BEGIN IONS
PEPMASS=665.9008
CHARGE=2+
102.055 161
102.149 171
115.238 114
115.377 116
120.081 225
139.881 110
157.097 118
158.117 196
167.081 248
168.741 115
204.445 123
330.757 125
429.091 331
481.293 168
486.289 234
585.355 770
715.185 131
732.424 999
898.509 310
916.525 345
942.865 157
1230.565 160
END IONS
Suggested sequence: [TMT6plex]-NAAVFPSVLAL (confidence 90%)
Mods: a TMT 6/10/11-plex tag on the N-terminus
Cleavages seen: 4 of 10
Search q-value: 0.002
Protein match: PAN2-PAN3 deadenylation complex catalytic subunit PAN2 (Pan2, R9PXX6)
Location: 1197-1207
Protein's organism: Rattus norvegicus
Fragment matches: 486.289 = b3, 585.355 = b4, 732.424 = b5, 916.525 = b7, 898.509 = b7-H2O, 120.081 = imm. F

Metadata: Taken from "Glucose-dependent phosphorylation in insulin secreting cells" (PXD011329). The sample was sourced from Rattus norvegicus. Recorded for this sample: strain: INS-1E; material: cell lysate; medium: Krebs-Ringer bicarbonate HEPES buffer; multiplexed conditions: high glucose 16.7 mM and low glucose 2.5 mM at 5, 30 and 60 min. The peptides result from digestion with trypsin. Measurements were performed with LTQ Orbitrap Elite as the instrument.